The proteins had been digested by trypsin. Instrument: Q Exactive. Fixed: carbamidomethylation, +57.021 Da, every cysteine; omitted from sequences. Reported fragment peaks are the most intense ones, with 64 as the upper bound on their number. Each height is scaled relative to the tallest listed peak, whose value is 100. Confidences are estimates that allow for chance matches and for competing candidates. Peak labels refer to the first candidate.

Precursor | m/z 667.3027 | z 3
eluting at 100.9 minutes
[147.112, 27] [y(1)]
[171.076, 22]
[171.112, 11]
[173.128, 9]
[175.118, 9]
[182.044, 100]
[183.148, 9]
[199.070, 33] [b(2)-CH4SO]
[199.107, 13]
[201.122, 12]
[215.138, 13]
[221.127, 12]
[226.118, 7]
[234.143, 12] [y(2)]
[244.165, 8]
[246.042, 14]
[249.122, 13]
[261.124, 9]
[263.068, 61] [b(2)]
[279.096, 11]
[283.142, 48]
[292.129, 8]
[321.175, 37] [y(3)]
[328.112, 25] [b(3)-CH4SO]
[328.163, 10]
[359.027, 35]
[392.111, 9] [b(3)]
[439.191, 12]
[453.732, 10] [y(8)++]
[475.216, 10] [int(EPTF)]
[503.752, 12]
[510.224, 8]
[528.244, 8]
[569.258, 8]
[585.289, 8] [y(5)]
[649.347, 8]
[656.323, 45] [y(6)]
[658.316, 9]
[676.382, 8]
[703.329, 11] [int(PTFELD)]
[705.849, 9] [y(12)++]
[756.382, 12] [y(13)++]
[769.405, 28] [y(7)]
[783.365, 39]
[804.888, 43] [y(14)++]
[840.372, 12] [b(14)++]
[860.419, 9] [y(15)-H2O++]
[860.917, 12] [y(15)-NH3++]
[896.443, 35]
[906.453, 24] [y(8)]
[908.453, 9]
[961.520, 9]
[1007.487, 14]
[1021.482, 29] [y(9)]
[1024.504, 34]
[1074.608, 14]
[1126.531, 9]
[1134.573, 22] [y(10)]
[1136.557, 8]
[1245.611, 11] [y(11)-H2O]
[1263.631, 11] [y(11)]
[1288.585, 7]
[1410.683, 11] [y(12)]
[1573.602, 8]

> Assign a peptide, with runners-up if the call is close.
* DM(+15.99)EPTFELDHLATYSSK | 99%